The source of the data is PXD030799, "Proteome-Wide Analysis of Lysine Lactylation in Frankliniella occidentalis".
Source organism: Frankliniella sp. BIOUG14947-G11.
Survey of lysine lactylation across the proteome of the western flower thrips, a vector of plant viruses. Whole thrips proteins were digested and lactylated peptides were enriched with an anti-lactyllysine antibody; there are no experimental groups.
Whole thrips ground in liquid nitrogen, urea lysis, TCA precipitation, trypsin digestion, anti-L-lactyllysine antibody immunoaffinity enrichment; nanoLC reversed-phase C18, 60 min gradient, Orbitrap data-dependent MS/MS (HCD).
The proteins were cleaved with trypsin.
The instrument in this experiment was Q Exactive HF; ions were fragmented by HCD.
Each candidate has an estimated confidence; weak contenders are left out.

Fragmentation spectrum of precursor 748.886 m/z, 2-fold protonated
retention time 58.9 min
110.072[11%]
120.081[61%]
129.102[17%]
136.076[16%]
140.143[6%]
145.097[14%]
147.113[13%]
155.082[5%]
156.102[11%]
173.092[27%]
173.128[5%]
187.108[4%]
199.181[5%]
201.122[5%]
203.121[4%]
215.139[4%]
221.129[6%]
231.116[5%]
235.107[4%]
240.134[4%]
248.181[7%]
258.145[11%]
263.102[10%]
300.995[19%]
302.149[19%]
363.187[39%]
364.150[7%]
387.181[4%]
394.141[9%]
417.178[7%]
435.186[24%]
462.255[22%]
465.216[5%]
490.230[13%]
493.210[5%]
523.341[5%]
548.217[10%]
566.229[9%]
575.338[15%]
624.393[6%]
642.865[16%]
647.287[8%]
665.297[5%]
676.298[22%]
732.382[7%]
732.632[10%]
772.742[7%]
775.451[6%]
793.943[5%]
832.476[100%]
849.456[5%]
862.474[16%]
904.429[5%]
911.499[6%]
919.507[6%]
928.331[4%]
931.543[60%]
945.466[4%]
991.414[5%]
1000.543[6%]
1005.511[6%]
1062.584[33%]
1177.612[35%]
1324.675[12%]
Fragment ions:
m/z 147.113: y1
m/z 363.187: y3
m/z 462.255: y4
m/z 575.338: y5
m/z 775.451: y6
m/z 832.476: y7
m/z 931.543: y8
m/z 1062.584: y9
m/z 1177.612: y10
m/z 1324.675: y11
m/z 173.092: b2
m/z 435.186: b4
m/z 566.229: b5
m/z 665.297: b6
m/z 129.102: y1-H2O
m/z 258.145: y2-H2O
m/z 155.082: b2-H2O
m/z 302.149: b3-H2O
m/z 417.178: b4-H2O
m/z 548.217: b5-H2O
m/z 647.287: b6-H2O
m/z 904.429: b8-H2O
m/z 145.097: a2
m/z 187.108: VS internal
m/z 203.121: MV-CO internal
m/z 231.116: MV internal
m/z 235.107: FD-CO internal
m/z 263.102: FD internal
m/z 364.150: TFD internal
m/z 394.141: FDM internal
m/z 493.210: FDMV internal
m/z 120.081: imm F
Best hit: ATFDMVGK[+72.0211]IVSEK
ID confidence: fairly high
Modified residues: lactylation on K8
Monoisotopic mass: 1495.7592 Da
Intensity explained: 70%
Backbone bonds with an ion: 10 of 12
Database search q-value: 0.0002
Measured neutral mass: 1495.757 Da
Residues whose order the peaks leave open: A1-T2, S11-E12